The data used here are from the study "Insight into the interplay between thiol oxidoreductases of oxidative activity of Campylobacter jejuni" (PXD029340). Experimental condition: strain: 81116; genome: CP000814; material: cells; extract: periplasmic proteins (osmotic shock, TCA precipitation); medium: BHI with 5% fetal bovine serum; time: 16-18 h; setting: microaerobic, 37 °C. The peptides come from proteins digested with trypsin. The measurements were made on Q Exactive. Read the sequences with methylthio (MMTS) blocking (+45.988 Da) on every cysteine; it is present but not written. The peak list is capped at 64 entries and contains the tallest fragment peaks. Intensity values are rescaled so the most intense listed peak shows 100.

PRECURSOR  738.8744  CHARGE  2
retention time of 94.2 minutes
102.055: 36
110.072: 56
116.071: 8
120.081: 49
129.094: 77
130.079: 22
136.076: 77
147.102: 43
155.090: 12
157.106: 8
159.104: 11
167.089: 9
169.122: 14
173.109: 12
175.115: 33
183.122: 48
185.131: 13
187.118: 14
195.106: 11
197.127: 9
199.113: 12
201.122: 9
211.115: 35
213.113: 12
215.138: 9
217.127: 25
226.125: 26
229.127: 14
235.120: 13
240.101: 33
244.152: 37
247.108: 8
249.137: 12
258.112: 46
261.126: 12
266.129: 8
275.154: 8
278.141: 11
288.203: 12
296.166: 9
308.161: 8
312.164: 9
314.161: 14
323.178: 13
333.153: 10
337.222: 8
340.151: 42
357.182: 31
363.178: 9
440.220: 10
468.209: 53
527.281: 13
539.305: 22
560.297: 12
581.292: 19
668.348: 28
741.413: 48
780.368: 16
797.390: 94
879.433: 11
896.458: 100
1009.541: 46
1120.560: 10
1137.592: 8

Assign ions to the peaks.
y_2+ +LR at 288.203, y_4+ +NH at 539.305, y_5+ +E at 668.348, y_6+ +E at 797.390, y_7+ +V at 896.458, y_8+ +L at 1009.541, y_9+ +Q at 1137.592, b_3+ +(-17.03)-QVE at 340.151, b_4+ +Q at 468.209, b_5+ +L at 581.292, y_6-NH3+ at 780.368, y_7-NH3+ at 879.433, y_7-NH3++ at 440.220, y_9-H2O++ at 560.297, imm(E) at 102.055, imm(H) at 110.072

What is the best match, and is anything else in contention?
(-17.03)-QVEQLVEENHLR
Conf.: 0.99

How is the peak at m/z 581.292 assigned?
The signal at m/z 581.292 corresponds to b_5+, namely the first 5 residues (QVEQL), charge 1+.